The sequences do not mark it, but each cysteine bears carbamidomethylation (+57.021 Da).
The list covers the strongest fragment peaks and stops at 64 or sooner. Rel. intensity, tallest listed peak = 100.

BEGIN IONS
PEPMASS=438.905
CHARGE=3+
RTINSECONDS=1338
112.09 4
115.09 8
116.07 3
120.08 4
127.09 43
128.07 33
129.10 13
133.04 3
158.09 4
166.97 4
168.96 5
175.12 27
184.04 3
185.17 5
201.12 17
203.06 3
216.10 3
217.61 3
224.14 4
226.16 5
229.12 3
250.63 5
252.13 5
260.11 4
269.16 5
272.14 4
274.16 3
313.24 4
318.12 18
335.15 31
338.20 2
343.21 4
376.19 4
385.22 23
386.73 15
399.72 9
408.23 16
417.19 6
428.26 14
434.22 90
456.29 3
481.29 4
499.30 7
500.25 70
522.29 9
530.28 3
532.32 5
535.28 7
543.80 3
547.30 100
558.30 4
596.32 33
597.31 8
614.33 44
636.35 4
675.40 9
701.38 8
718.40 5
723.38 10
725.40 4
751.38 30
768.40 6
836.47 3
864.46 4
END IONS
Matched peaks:
| m/z | ion |
|---|---|
| 547.30 | y4 |
| 434.22 | y3 |
| 500.25 | b4 |
| 335.15 | y2 |
| 751.38 | b6-NH3 |
| 175.12 | y1 |
| 385.22 | b3 |
| 318.12 | y2-NH3 |
| 201.12 | a2 |
| 408.23 | y6 2+ |
| 399.72 | y6-NH3 2+ |
| 597.31 | b5 |
| 701.38 | y5-NH3 |
| 535.28 | y8-NH3 2+ |
| 768.40 | b6 |
| 417.19 | y3-NH3 |
| 269.16 | int PK[Carbamyl] |
| 250.63 | b4 2+ |
| 718.40 | y5 |
| 864.46 | b7-NH3 |
| 376.19 | b6-NH3 2+ |
| 112.09 | imm. R-NH3 |
| 260.11 | int VC |
| 158.09 | y1-NH3 |
| 272.14 | int RD |
| 229.12 | b2 |
| 217.61 | y3 2+ |
| 543.80 | y8 2+ |
| 133.04 | imm. C(cam) |
| 530.28 | y4-NH3 |
| 274.16 | y4 2+ |
Call: DLRDPK[Carbamyl]IVCR
P(correct): 90%
Could also be: none found
Chemical formula: C54H95N19O17S
Calculated mass: 1313.6874 Da
Share of listed intensity explained: 62%
Bond coverage: 8 of 9
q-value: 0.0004
Precursor neutral mass: 1313.693 Da
Order not shown by the fragments: D1-L2

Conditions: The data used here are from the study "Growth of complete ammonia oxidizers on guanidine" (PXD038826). The sample under study is from Candidatus Nitrospira inopinata. The protein sample was treated with trypsin for digestion. Instrument used: Q Exactive HF. Fragmentation used: HCD.